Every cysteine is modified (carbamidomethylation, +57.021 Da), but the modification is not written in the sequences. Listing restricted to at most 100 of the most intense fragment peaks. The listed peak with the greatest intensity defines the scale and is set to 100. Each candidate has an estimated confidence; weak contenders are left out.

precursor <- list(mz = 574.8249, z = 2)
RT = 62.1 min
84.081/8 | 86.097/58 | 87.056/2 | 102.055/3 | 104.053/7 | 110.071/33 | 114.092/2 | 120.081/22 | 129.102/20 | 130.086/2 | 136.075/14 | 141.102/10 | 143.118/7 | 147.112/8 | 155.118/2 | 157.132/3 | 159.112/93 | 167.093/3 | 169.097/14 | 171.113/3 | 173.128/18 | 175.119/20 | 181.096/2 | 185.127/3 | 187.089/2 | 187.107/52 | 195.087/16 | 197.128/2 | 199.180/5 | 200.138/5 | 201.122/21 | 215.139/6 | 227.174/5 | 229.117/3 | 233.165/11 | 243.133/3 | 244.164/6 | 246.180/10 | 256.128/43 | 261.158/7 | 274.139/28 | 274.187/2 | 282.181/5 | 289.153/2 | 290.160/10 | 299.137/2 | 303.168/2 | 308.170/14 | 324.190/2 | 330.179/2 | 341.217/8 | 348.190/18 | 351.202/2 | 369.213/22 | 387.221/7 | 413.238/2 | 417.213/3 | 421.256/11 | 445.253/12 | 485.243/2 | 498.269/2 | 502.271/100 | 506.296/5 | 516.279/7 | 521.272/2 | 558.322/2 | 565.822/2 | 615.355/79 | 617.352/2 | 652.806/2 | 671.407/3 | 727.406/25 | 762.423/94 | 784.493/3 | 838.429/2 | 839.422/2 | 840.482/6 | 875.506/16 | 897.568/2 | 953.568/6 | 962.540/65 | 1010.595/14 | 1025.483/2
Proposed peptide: SVSLFIGGNVR
Probability: 0.99
Formula: C51H85N15O15
Share of listed intensity explained: 72%
Measured neutral mass: 1147.635 Da
Order not shown by the fragments: S1-V2, G8-N9
Identified fragments: 86.097 [L/I immonium] | 87.056 [N immonium] | 120.081 [F immonium] | 143.118 [internal IG-CO] | 159.112 [a2] | 169.097 [b2-H2O] | 171.113 [internal IG] | 173.128 [internal SL-CO] | 175.119 [y1] | 187.107 [b2] | 201.122 [internal SL] | 233.165 [internal LF-CO] | 256.128 [b3-H2O] | 261.158 [internal LF] | 274.139 [b3] | 274.187 [y2] | 330.179 [internal SLF-H2O] | 348.190 [internal SLF] | 369.213 [b4-H2O] | 387.221 [b4] | 445.253 [y4] | 485.243 [y5-NH3] | 502.271 [y5] | 516.279 [b5-H2O] | 565.822 [p-H2O++] | 615.355 [y6] | 762.423 [y7] | 875.506 [y8] | 962.540 [y9]

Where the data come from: The sample comes from Nasonia vitripennis. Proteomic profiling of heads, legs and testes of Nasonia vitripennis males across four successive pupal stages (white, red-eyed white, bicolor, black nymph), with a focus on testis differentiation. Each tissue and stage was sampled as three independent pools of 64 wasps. The peptides result from digestion with trypsin. Spectrometer: Q Exactive HF.